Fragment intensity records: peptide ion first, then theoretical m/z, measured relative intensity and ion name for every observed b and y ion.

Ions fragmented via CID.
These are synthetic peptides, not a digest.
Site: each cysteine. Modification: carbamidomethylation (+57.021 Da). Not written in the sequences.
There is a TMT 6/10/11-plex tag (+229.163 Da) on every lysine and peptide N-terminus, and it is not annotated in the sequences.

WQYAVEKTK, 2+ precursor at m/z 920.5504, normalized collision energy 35
(376.276, 24) "y1",
(416.250, 41) "b1",
(477.323, 18) "y2",
(482.316, 2) "y4 2+",
(531.850, 2) "y5 2+",
(544.308, 44) "b2",
(567.368, 6) "y6 2+",
(648.900, 12) "y7 2+",
(682.392, 19) "b7 2+",
(707.371, 36) "b3",
(712.929, 16) "y8 2+",
(732.916, 15) "b8 2+",
(778.409, 55) "b4",
(834.581, 100) "y3",
(877.477, 58) "b5",
(963.624, 49) "y4",
(1006.520, 71) "b6",
(1062.692, 45) "y5",
(1133.729, 66) "y6",
(1296.793, 54) "y7",
(1363.777, 29) "b7",
(1424.851, 46) "y8",
(1464.825, 19) "b8"

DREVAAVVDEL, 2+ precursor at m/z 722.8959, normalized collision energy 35
(345.197, 2) "b1",
(376.171, 1) "y3",
(400.727, 1) "b5 2+",
(436.245, 6) "b6 2+",
(485.780, 15) "b7 2+",
(501.298, 1) "b2",
(535.314, 13) "b8 2+",
(592.827, 100) "b9 2+",
(630.341, 2) "b3",
(645.345, 2) "y6",
(657.349, 52) "b10 2+",
(800.446, 2) "b5",
(871.484, 5) "b6",
(970.552, 9) "b7",
(1069.620, 5) "b8",
(1100.595, 3) "y10",
(1184.647, 2) "b9"

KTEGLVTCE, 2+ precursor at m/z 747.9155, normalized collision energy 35
(308.091, 12) "y2",
(409.139, 40) "y3",
(437.774, 19) "b4 2+",
(494.316, 67) "b5 2+",
(508.207, 2) "y4",
(543.850, 100) "b6 2+",
(587.428, 11) "b1",
(594.374, 72) "b7 2+",
(621.291, 1) "y5",
(674.389, 55) "b8 2+",
(678.313, 2) "y6",
(688.476, 5) "b2",
(817.518, 21) "b3",
(874.540, 8) "b4",
(908.403, 2) "y8",
(987.624, 36) "b5",
(1086.692, 57) "b6",
(1187.740, 23) "b7"

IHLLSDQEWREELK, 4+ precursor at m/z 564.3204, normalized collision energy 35
(240.660, 4) "b2 2+",
(297.202, 21) "b3 2+",
(343.254, 5) "b1",
(353.744, 10) "b4 2+",
(363.880, 1) "y6 3+",
(376.276, 8) "y1",
(397.260, 6) "b5 2+",
(452.277, 4) "y5 2+",
(454.774, 17) "b6 2+",
(480.313, 41) "b2",
(489.360, 5) "y2",
(503.279, 2) "b10 3+",
(516.933, 2) "y10 3+",
(518.803, 8) "b7 2+",
(545.316, 35) "y6 2+",
(546.293, 12) "b11 3+",
(554.628, 2) "y11 3+",
(583.324, 13) "b8 2+",
(589.307, 9) "b12 3+",
(592.323, 3) "y12 3+",
(593.397, 19) "b3",
(609.838, 12) "y7 2+",
(627.002, 5) "b13 3+",
(638.009, 4) "y13 3+",
(673.867, 24) "y8 2+",
(676.364, 2) "b9 2+",
(706.481, 4) "b4",
(731.380, 19) "y9 2+",
(747.445, 1) "y4",
(774.896, 100) "y10 2+",
(793.513, 1) "b5",
(831.438, 26) "y11 2+",
(883.457, 3) "b12 2+",
(887.980, 1) "y12 2+",
(908.540, 1) "b6"

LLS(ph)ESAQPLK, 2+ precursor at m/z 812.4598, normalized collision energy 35
(343.254, 16) "b1",
(376.276, 35) "y1",
(456.338, 19) "b2",
(489.360, 4) "y2",
(586.413, 100) "y3",
(623.337, 1) "b3",
(714.471, 21) "y4",
(752.379, 4) "b4",
(785.508, 16) "y5",
(839.411, 3) "b5",
(872.540, 24) "y6",
(910.448, 4) "b6",
(1001.583, 30) "y7",
(1038.507, 45) "b7",
(1168.581, 8) "y8",
(1248.644, 9) "b9",
(1281.665, 2) "y9"

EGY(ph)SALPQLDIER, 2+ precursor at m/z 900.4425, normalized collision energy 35
(304.162, 2) "y2",
(359.213, 9) "b1",
(416.234, 3) "b2",
(417.246, 28) "y3",
(532.273, 7) "y4",
(645.357, 7) "y5",
(659.264, 8) "b3",
(746.296, 6) "b4",
(773.415, 3) "y6",
(817.333, 31) "b5",
(870.468, 100) "y7",
(930.417, 87) "b6",
(983.552, 13) "y8",
(1027.470, 3) "b7",
(1054.589, 7) "y9",
(1141.621, 9) "y10",
(1155.528, 8) "b8",
(1268.613, 6) "b9",
(1383.640, 24) "b10",
(1384.651, 14) "y11",
(1441.672, 13) "y12",
(1496.724, 3) "b11",
(1625.766, 11) "b12"

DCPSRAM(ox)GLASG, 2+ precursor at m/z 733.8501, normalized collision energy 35
(234.108, 2) "y3",
(345.197, 96) "b1",
(389.697, 2) "y8 2+",
(433.213, 1) "y9 2+",
(458.729, 7) "b6 2+",
(505.228, 37) "b2",
(532.247, 11) "b7 2+",
(560.758, 12) "b8 2+",
(602.281, 11) "b3",
(617.299, 52) "b9 2+",
(622.286, 22) "y7",
(652.818, 100) "b10 2+",
(689.313, 24) "b4",
(696.334, 56) "b11 2+",
(778.388, 3) "y8",
(845.414, 11) "b5",
(916.451, 5) "b6",
(962.472, 36) "y10",
(1063.486, 2) "b7",
(1120.508, 1) "b8",
(1122.503, 86) "y11",
(1233.592, 3) "b9"

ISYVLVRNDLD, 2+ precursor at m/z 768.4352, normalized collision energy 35
(343.254, 6) "b1",
(430.286, 2) "b2",
(530.839, 6) "b7 2+",
(587.861, 4) "b8 2+",
(593.350, 5) "b3",
(597.312, 2) "y10 2+",
(632.300, 3) "y5",
(645.374, 100) "b9 2+",
(692.418, 10) "b4",
(701.916, 26) "b10 2+",
(731.368, 3) "y6",
(805.502, 11) "b5",
(844.452, 4) "y7",
(904.570, 8) "b6",
(943.521, 4) "y8",
(1060.672, 1) "b7",
(1106.584, 4) "y9",
(1193.616, 15) "y10"

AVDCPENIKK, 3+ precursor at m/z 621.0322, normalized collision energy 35
(301.207, 7) "b1",
(367.270, 4) "y2 2+",
(376.276, 16) "y1",
(400.276, 6) "b2",
(423.812, 5) "y3 2+",
(480.834, 22) "y4 2+",
(515.303, 66) "b3",
(545.355, 3) "y5 2+",
(593.882, 14) "y6 2+",
(673.897, 100) "y7 2+",
(675.333, 18) "b4",
(731.410, 15) "y8 2+",
(733.534, 10) "y2",
(743.410, 10) "b9 2+",
(772.386, 4) "b5",
(780.945, 16) "y9 2+",
(846.618, 3) "y3",
(901.429, 10) "b6",
(960.661, 4) "y4",
(1015.472, 5) "b7",
(1089.703, 1) "y5",
(1128.556, 1) "b8",
(1186.756, 1) "y6"